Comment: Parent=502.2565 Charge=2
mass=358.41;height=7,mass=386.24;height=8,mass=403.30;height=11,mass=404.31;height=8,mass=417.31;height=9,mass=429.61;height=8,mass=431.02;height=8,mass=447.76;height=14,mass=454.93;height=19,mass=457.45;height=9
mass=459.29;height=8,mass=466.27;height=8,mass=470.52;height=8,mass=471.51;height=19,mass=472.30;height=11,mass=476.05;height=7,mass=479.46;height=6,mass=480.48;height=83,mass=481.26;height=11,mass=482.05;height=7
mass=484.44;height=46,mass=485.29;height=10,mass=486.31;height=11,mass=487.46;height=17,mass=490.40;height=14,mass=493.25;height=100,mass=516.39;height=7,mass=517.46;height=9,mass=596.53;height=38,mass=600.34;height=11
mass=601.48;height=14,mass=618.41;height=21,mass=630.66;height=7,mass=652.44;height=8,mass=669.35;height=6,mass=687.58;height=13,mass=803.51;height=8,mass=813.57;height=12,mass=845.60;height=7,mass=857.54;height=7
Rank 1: [Carbamyl]-DNLQELTK
Estimated probability: 85%
Other contenders: none
Explained intensity: 26%
Bonds covered: 4 of 7
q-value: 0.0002
Species: Bacillus subtilis
Residues the ladder does not order: N2-L3, E5-T7
Peak annotations: 386.24 -> b_3+ | 490.40 -> y_4+ | 493.25 -> p-H2O++ | 600.34 -> y_5-H2O+ | 618.41 -> y_5+ | 845.60 -> y_7+ | 857.54 -> b_7+

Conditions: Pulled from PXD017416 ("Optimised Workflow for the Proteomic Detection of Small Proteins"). In terms of species, the sample is from Bacillus subtilis subsp. subtilis str. 168. The sample: strain: 168 trp+; material: cells; extract: Lys-C digest; method: LTQ Orbitrap Elite, CID. Fragmented by CID. Fragment m/z values are accurate only to about 0.5.